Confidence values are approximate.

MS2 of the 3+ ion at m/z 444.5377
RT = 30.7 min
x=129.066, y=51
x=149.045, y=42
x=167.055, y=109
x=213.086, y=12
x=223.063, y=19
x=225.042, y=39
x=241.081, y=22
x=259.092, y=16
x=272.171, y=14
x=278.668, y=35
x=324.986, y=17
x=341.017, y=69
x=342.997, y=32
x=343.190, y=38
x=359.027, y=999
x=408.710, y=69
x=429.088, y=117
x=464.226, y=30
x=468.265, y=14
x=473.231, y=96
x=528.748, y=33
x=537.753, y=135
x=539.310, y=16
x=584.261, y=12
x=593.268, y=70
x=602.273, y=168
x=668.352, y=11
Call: GAEEEMEAGRPR
Confidence: 99%
Mods: none
Chemical formula: C52H86N18O21S
Theoretical neutral mass: 1330.5936 Da
Matched intensity: 33%
Cleavages seen: 7 of 11
Taxon: Homo sapiens
Neutral mass: 1330.591 Da
Fragment assignments:
129.066 → b2
272.171 → y2
278.668 → y5++
343.190 → y6++
408.710 → y7++
464.226 → y8-H2O++
468.265 → y4-NH3
473.231 → y8++
528.748 → y9-H2O++
537.753 → y9++
593.268 → y10-H2O++
602.273 → y10++
668.352 → y6-NH3

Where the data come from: The biological material was derived from Homo sapiens. Fragmented by HCD.